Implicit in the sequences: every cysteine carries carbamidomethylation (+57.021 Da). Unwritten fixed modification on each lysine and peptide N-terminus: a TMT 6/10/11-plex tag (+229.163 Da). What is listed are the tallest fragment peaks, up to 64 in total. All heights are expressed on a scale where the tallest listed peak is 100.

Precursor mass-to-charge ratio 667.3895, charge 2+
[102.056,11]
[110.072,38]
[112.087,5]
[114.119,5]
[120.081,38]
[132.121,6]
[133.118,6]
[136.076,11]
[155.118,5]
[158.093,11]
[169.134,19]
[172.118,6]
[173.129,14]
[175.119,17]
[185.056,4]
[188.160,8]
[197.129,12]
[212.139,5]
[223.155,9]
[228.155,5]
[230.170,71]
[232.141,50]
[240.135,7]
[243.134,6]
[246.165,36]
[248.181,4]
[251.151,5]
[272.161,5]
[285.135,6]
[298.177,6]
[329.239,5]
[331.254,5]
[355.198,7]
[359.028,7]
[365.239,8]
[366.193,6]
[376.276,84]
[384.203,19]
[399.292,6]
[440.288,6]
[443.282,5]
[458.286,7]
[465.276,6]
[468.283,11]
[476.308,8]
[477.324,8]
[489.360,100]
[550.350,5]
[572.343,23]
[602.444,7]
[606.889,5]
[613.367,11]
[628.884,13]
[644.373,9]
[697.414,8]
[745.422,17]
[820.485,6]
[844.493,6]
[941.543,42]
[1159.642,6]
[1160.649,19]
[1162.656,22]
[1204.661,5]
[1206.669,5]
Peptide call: none found

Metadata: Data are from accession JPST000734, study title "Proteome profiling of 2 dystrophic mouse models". Source species: Mus musculus. Sample details: strain: C57BL/6 background; material: tibialis anterior muscle; health: mixed: healthy and Duchenne muscular dystrophy models; time: 16 weeks of age; multiplexed genotypes: wild type, mdx, mdx52 (3 mice each); fraction: IEF fraction 65. Proteolysis: trypsin. For these measurements the instrument was Q Exactive and fragmentation was done by HCD.